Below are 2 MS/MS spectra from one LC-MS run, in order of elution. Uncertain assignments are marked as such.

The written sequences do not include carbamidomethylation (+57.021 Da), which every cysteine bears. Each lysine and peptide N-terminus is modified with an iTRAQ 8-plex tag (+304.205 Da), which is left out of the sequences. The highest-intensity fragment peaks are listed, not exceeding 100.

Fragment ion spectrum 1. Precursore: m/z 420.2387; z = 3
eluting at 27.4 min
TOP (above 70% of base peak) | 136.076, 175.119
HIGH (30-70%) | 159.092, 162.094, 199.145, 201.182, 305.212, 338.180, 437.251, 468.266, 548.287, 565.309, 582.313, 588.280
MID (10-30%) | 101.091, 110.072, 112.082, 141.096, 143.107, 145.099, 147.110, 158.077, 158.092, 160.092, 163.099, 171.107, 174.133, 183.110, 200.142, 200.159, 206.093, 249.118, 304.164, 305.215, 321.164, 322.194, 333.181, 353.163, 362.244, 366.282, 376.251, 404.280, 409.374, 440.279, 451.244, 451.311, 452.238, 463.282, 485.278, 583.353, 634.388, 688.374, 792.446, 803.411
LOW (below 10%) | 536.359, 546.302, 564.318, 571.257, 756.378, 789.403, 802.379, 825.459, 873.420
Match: not identified

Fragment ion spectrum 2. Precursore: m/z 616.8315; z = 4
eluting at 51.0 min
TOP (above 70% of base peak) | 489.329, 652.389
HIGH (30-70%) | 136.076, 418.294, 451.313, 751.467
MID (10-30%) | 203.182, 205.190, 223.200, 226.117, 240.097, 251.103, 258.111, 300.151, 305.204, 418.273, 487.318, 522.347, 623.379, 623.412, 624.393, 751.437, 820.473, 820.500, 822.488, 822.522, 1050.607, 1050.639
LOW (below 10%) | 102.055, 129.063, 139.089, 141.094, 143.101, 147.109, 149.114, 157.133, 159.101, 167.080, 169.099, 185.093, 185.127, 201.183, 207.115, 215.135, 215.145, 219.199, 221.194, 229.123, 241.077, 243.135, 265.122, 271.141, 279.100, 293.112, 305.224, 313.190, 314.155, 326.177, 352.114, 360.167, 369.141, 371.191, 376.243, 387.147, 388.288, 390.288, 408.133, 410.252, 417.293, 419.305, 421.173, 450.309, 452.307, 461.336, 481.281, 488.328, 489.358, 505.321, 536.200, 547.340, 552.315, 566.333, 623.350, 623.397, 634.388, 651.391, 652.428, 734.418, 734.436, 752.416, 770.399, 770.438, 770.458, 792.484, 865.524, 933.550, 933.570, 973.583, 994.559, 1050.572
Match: unidentified

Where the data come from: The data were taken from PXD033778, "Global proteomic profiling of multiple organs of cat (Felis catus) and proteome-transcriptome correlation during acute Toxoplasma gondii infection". Organism: Felis catus. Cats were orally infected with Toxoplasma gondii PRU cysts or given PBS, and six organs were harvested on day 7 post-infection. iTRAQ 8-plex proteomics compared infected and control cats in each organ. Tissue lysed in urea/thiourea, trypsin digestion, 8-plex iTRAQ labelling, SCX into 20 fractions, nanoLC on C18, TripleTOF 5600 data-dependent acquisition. Sample conditions: time: 7 days post-infection. Cleaved with trypsin. The spectra were recorded on TripleTOF 5600.